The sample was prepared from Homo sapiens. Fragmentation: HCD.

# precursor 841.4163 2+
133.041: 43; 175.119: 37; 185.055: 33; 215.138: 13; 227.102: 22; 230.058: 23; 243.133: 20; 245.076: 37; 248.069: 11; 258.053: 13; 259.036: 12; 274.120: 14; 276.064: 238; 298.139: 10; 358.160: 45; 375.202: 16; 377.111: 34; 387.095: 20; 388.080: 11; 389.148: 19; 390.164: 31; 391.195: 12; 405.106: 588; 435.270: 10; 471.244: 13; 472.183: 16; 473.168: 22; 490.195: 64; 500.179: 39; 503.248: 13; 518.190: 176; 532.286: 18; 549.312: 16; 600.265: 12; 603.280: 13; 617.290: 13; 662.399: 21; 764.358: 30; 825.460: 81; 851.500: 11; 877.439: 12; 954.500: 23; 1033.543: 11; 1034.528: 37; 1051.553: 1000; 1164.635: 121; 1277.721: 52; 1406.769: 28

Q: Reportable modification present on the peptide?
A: Yes. To be listed: carbamidomethylation on C1.

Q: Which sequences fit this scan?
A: C(+57.02)DELIPEYLNFIR
Match confidence: 99%

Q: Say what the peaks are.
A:
1051.553 → y8
405.106 → b3
276.064 → b2
518.190 → b4
1164.635 → y9
825.460 → y6
490.195 → a4
1277.721 → y10
358.160 → internal DEL
133.041 → a1
500.179 → b4-H2O
245.076 → internal DE
175.119 → y1
1034.528 → y8-NH3
377.111 → a3
390.164 → internal PEY
764.358 → internal PEYLNF
1406.769 → y11
954.500 → y7
227.102 → internal PE
662.399 → y5
387.095 → b3-H2O
243.133 → internal EL
532.286 → y4-NH3
549.312 → y4
375.202 → internal LNF
617.290 → internal PEYLN
215.138 → internal EL-CO
471.244 → internal DELI
258.053 → b2-H2O
503.248 → internal IPEY
391.195 → internal YLN
1033.543 → y8-H2O
248.069 → a2
435.270 → y3